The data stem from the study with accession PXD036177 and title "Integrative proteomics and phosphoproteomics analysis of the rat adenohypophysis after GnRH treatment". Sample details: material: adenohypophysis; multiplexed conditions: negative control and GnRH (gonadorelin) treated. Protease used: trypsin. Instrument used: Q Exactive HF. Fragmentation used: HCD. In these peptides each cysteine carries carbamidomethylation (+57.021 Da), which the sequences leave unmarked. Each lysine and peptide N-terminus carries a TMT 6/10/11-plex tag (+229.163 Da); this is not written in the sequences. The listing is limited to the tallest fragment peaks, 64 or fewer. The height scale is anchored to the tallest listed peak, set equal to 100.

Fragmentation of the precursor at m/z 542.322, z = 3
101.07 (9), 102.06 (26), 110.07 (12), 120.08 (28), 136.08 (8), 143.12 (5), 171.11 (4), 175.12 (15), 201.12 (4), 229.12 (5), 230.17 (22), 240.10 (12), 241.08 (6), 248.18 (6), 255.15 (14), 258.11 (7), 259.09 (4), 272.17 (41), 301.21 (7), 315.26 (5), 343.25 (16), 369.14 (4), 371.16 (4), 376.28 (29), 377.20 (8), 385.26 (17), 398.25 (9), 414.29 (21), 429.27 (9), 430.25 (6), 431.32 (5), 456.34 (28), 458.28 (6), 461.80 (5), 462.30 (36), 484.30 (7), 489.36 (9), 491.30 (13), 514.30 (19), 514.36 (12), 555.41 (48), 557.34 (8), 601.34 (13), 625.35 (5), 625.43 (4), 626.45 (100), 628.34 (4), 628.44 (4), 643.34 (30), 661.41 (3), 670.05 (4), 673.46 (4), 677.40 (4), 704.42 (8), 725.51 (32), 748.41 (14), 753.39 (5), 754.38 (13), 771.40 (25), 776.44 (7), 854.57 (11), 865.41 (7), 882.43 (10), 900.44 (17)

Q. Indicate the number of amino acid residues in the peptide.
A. Length: 12 residues.

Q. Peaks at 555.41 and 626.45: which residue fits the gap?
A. A gap of 71.04 fits alanine (A), residue mass 71.04.

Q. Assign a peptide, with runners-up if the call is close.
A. {"LIVAVEQEEIPR": "very strong, 99%"}

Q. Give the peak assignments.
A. y1 at 175.12, y2 at 272.17, y3 at 385.26, y4 at 514.30, y5 at 643.34, y6 at 771.40, y7 at 900.44, b1 at 343.25, b2 at 456.34, b3 at 555.41, b4 at 626.45, b5 at 725.51, y2-NH3 at 255.15, y6-H2O at 753.39, y6-NH3 at 754.38, y6-H2O^2+ at 377.20, y7-H2O at 882.43, a1 at 315.26, internal VA-CO at 143.12, internal VA at 171.11, internal VE-CO at 201.12, internal VE at 229.12, internal EQ-H2O at 240.10, internal EE-H2O at 241.08, internal EQ at 258.11, internal EE at 259.09, Q immonium at 101.07, E immonium at 102.06, tag ion at 230.17

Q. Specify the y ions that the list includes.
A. y1, y2, y3, y4, y5, y6 and y7.

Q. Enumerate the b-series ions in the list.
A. b1, b2, b3, b4 and b5.

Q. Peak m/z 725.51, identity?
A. Assignment for m/z 725.51: b5, i.e. the first 5 residues (LIVAV), charge 1+.

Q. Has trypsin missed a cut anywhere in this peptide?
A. None present.